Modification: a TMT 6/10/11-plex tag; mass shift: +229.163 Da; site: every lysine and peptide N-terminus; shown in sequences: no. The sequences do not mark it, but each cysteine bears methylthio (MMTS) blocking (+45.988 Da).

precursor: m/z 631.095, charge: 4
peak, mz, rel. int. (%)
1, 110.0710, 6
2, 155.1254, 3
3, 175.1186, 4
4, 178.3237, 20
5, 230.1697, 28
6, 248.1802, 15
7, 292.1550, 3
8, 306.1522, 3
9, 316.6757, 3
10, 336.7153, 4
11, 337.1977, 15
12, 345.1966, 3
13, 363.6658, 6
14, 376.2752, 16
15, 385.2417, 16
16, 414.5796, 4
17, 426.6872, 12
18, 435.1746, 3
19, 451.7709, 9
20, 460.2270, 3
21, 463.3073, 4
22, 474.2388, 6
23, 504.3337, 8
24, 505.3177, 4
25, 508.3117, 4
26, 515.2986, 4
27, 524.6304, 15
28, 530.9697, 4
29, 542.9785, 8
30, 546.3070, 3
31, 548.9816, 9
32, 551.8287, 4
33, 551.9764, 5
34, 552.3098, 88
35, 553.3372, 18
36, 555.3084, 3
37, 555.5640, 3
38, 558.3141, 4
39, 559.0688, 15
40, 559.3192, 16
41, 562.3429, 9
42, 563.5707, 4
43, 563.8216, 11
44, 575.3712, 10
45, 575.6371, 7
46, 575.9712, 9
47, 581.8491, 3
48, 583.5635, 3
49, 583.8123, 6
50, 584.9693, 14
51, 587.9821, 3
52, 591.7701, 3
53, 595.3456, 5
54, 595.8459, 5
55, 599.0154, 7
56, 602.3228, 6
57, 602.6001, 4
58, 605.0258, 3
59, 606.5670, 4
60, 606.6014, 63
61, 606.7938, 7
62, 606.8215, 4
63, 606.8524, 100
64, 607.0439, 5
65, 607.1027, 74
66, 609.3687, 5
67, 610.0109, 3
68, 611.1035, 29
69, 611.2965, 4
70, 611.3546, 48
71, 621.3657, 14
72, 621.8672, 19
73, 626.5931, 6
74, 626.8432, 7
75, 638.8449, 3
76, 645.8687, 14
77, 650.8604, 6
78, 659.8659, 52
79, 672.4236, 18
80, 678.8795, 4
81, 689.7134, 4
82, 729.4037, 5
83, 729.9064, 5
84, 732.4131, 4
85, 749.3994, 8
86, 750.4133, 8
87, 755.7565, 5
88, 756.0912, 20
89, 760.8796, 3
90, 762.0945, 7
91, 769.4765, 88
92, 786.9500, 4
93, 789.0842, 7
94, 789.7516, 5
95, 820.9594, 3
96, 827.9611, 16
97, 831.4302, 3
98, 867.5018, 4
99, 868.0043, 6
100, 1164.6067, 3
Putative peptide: GEKELSSEPRT(ph)PPAQK - 98%
Chemical formula: C98[13C]12H185N25[15N]3O36P; Calculated monoisotopic mass: 2520.3558 Da; Matched intensity: 49%; Cleavages seen: 11 of 15; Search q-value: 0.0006; Protein: Microtubule-associated protein 1A (Map1a, Q9QYR6); Location: 494-509; Taxon: Mus musculus; Order taken from the database: G1-E4, P9-R10
Marked peaks: 230.1697 is whole tag, 336.7153 is y4++, 376.2752 is y1, 385.2417 is y5++, 435.1746 is int PRT(ph), 451.7709 is b4++, 504.3337 is y2, 508.3117 is b5++, 524.6304 is b10+++, 551.8287 is b6++, 553.3372 is y8-H3PO4++, 575.3712 is y3, 584.9693 is b11+++, 595.3456 is b7++, 595.8459 is b7++ isotope, 602.3228 is y8++, 606.6014 is parent-H3PO4++++, 606.8524 is parent-H3PO4++++ isotope, 607.1027 is parent-H3PO4++++ 2nd isotope, 626.5931 is parent-H2O++++, 626.8432 is parent-NH3++++, 650.8604 is b8-H2O++, 659.8659 is b8++, 672.4236 is y4, 769.4765 is y5, 827.9611 is b11-H3PO4++

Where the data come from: Sample from Mus musculus. Conditions of this sample: strain: C57BL/6J; material: quadriceps muscle; extract: TiO2 phosphopeptide enrichment (acetyl-lysine flow-through); sex: male; mixed groups: young, aged, aged + Corylin, pooled reference. Digest: trypsin. Acquisition instrument: Orbitrap Fusion Lumos.